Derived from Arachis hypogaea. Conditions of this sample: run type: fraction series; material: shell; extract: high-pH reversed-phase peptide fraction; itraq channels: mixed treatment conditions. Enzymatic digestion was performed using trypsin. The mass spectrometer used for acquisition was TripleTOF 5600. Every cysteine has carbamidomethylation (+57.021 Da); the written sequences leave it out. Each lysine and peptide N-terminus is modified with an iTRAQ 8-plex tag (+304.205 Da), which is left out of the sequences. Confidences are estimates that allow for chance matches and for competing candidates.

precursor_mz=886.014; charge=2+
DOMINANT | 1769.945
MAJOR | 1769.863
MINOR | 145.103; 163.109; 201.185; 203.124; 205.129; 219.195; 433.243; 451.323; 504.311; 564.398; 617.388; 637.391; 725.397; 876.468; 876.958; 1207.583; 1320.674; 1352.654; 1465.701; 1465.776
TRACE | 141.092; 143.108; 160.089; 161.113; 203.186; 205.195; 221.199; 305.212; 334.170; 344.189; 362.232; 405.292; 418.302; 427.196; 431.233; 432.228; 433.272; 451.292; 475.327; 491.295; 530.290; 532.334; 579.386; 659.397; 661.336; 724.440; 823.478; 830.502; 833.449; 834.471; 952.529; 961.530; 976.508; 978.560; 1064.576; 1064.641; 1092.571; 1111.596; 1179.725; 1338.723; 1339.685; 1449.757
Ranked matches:
#1 QALTDQMDLK	90%
Formula: C62[13C]14H131N19[15N]2O24S | Calculated monoisotopic mass: 1769.9807 Da | Bonds covered: 7 of 9 | Residues whose order the peaks leave open: T4-Q6
Annotated peaks: 305.21 -> whole tag, 433.27 -> b1, 451.32 -> y1, 504.31 -> b2, 564.40 -> y2, 617.39 -> b3, 961.53 -> b6, 1064.58 -> a7, 1092.57 -> b7, 1207.58 -> b8, 1320.67 -> b9, 1338.72 -> y9